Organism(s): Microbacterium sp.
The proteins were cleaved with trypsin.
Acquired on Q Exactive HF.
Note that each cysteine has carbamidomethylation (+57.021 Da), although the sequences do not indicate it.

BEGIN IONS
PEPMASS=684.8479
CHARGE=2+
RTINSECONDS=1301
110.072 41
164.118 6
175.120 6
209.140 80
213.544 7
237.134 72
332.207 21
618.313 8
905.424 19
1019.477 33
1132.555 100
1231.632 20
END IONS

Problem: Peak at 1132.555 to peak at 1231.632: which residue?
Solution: Observed difference: 99.077. Matching residue: valine (V). Residue mass: 99.068.

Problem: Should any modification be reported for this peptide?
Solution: No modification to report.

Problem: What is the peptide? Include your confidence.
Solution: HVINGTETAEAAR
Reliability: 0.99

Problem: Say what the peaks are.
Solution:
y1	175.120
y6	618.313
y9	905.424
y10	1019.477
y11	1132.555
y12	1231.632
b2	237.134
b3-H2O	332.207
a2	209.140
Imm-H	110.072

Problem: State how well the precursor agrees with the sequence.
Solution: That is an error of +1.4 ppm, since the calculated m/z is 684.8469.

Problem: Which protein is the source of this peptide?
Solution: methylmalonate-semialdehyde dehydrogenase (CoA acylating) (F6W70_04280, A0AAD3X3M2, Microbacterium maritypicum), residues 6 to 18 (other genes whose proteins hold it: 2).